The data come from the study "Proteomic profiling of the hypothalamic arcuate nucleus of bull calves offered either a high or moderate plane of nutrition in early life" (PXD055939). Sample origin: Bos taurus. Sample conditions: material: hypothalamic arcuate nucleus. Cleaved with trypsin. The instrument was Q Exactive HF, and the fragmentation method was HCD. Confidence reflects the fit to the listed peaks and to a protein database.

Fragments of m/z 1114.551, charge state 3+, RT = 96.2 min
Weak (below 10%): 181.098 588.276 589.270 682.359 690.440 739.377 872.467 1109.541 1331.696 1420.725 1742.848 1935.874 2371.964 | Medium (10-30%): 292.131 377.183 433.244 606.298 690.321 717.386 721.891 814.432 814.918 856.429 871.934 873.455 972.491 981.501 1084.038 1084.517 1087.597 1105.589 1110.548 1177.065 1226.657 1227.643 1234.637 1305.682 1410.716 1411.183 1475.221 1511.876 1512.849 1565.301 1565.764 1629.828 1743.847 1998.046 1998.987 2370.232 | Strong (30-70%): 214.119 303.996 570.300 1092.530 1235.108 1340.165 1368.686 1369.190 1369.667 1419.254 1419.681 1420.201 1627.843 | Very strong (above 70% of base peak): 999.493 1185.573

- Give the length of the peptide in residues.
  30 residues long.

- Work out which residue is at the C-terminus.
  Lysine [K].

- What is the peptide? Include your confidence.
  VNYQTGPIVWGEPGTN(+0.98)GQHAFYQLIHQGTK 98%

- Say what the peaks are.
  214.119 (b2+) | 292.131 (YQ internal) | 377.183 (b3+) | 433.244 (y4+) | 570.300 (y5+) | 588.276 (b5-H2O+) | 589.270 (b5-NH3+) | 606.298 (b5+) | 682.359 (PIVWGE internal) | 721.891 (y12++) | 814.432 (y14++) | 856.429 (b8-NH3+) | 871.934 (y15++) | 873.455 (b8+) | 999.493 (y18++) | 1087.597 (y9+) | 1092.530 (y20++) | 1177.065 (y21-NH3++) | 1185.573 (y21++) | 1234.637 (y10+) | 1235.108 (y22++) | 1305.682 (y11+) | 1340.165 (y24++) | 1368.686 (y25++) | 1369.190 (y25++ 13C) | 1410.716 (y26-NH3++) | 1627.843 (y14+) | 1742.848 (y15+) | 1743.847 (y15+ 13C)